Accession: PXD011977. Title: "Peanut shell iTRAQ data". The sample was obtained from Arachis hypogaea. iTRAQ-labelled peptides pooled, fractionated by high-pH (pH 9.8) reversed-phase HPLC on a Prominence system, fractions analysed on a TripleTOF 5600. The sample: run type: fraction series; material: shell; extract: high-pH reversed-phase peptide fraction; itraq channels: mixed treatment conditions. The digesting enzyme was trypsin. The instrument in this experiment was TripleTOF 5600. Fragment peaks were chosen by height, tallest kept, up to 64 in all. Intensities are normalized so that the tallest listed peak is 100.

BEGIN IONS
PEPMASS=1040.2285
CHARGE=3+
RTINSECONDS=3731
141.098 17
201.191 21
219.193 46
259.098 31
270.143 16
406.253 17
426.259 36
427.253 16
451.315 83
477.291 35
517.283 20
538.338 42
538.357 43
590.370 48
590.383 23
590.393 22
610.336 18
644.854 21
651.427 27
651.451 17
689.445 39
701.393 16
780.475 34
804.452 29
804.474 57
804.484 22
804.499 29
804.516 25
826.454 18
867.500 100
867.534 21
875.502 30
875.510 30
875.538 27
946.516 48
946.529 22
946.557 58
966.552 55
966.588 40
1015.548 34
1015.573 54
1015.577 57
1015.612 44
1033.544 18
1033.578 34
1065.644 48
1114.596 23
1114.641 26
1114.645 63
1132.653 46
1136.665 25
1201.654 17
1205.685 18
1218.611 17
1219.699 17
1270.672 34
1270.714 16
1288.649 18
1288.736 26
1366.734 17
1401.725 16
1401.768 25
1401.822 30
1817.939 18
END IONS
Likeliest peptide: [iTRAQ8plex]-TALVDAASVSSLMTTTEAVVSELSK[iTRAQ8plex], probability 0.99
Calculated monoisotopic mass: 3117.6940 Da
Error: -9.7 ppm
Share of listed intensity explained: 45%
Bond coverage: 19 of 24
Source protein: Chaperonin CPN60-2 (Ahy_A09g042889, A0A445BGZ8)
Order not fixed by the main ion series: S11-T15, T16-E17
Matched peaks:
ion	m/z
b1	406.253
y1	451.315
b2	477.291
y2	538.357
b3	590.383
y3	651.427
b4	689.445
y4	780.475
b5	804.474
y5	867.500
b6	875.510
b7	946.557
y6	966.588
b8-H2O	1015.573
b8	1033.578
y7	1065.644
b9-H2O	1114.641
b9	1132.653
y8	1136.665
b10-H2O	1201.654
b10	1219.699
b11-H2O	1288.736
y10	1366.734
b12-H2O	1401.768